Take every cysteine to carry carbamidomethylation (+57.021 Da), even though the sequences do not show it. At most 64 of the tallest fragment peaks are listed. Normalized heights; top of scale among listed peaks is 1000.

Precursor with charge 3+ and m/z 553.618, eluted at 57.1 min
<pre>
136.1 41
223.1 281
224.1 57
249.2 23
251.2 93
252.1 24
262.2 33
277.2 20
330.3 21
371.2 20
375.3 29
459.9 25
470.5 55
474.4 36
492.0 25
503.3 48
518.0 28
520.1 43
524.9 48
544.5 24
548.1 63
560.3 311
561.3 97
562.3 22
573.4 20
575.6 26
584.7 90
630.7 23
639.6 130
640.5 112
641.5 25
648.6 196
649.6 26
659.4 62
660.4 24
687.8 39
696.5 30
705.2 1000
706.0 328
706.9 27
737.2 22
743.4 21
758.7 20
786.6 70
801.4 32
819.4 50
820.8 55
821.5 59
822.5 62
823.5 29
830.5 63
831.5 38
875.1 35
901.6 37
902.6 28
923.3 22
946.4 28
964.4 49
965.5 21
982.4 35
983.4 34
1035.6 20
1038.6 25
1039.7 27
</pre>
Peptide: SYLQEHAQEVVLDK (confidence 99%)
Modifications: none; Molecular formula: C73H115N19O25; Share of listed intensity explained: 46%; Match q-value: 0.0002; Protein: Pumilio homolog 3 (PUM3, Q15397); Protein's organism: Homo sapiens; Measured neutral mass: 1657.832 Da; Stretches of unproven order: Q4-E5, Q8-E9, D13-K14
Explained peaks: 705.2 [y12^2], 223.1 [a2], 648.6 [y11^2], 639.6 [y11-H2O^2 or y11-NH3^2], 251.2 [b2], 786.6 [y13^2], 830.5 [y7], 136.1 [immonium Y], 831.5 [y7+i], 901.6 [y8], 262.2 [y2], 375.3 [y3], 902.6 [y8+i], 1038.6 [y9], 573.4 [y5]

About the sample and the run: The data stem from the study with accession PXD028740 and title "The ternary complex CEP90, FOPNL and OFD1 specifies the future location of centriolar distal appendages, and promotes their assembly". Species of origin: Homo sapiens. Recorded for this sample: strain: HEK293 Flp-In T-REx; material: centrosome-nucleus complexes; extract: streptavidin pull-down (BioID). The proteins were cleaved with trypsin. The spectra come from Orbitrap Fusion, and fragmentation was by CID. Fragment tolerance: 0.5 m/z.